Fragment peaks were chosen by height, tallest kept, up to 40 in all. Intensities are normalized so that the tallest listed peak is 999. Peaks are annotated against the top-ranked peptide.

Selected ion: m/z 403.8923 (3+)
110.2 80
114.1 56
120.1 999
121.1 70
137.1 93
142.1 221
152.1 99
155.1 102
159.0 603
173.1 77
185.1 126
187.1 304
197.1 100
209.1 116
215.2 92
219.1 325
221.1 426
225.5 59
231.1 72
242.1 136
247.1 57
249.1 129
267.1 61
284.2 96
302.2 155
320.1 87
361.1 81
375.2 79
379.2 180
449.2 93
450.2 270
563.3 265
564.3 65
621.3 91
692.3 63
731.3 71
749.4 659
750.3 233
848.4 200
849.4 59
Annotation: 185.1 = y1 | 242.1 = y2 | 379.2 = y3 | 450.2 = y4 | 563.3 = y5 | 692.3 = y6 | 749.4 = y7 | 375.2 = y7^2 | 848.4 = y8 | 215.2 = b2 | 361.1 = y3-H2O | 731.3 = y7-H2O | 197.1 = b2-H2O | 187.1 = a2 | 110.2 = Imm-H | 120.1 = Imm-F | 564.3 = y5 13C | 750.3 = y7 13C | 849.4 = y8 13C
Suggested sequence: LTFVGELAHGR(+10.01) (confidence 0.99)
Mods: a heavy SILAC label on R11; Molecular formula: C48[13C]6H86N12[15N]4O15; Calculated mass: 1208.6541 Da; Precursor mass error: +0.8 ppm; Backbone bonds with an ion: 9 of 10; Species: Homo sapiens; Neutral mass: 1208.655 Da

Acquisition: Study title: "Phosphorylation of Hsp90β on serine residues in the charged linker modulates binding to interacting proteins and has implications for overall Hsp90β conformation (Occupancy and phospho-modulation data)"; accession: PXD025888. Sample origin: Homo sapiens. Acquisition instrument: Orbitrap Fusion. Fragment tolerance: 0.5 m/z.